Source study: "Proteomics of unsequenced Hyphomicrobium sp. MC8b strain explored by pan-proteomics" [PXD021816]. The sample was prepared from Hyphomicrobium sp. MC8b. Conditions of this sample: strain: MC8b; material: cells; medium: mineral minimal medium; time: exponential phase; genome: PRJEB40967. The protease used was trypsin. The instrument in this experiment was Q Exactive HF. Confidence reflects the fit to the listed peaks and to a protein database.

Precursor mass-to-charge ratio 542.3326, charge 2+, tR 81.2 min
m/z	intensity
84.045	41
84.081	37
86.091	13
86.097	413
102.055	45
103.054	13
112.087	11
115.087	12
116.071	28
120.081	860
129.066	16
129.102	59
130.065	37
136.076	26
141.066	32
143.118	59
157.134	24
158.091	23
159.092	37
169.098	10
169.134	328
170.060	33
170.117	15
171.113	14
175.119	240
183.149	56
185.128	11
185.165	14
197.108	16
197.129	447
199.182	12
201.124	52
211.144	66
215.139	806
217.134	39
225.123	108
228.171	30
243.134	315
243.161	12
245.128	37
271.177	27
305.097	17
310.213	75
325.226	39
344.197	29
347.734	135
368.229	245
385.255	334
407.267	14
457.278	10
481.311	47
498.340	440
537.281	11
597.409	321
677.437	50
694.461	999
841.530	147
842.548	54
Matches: {"ELFPVLPLR": "99%"}
Mods: none
Molecular formula: C53H86N12O12
Theoretical neutral mass: 1082.6488 Da
Precursor mass error: +1.7 ppm
Share of listed intensity explained: 90%
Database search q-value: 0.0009
Neutral mass: 1082.651 Da
Labelled peaks:
84.045,E-H2O immonium
86.097,L/I immonium
102.055,a_1
112.087,R-NH3 immonium
120.081,F immonium
158.091,y_1-NH3
169.134,int. PV-CO
175.119,y_1
183.149,int. LP-CO
197.129,int. PV
211.144,int. LP
215.139,a_2
217.134,int. FP-CO
225.123,b_2-H2O
243.134,b_2
245.128,int. FP
271.177,y_2-NH3
310.213,int. PVL
344.197,int. FPV
347.734,y_6^2
368.229,y_3-NH3
385.255,y_3
407.267,int. PVLP
457.278,int. LFPV
481.311,y_4-NH3
498.340,y_4
597.409,y_5
677.437,y_6-NH3
694.461,y_6
841.530,y_7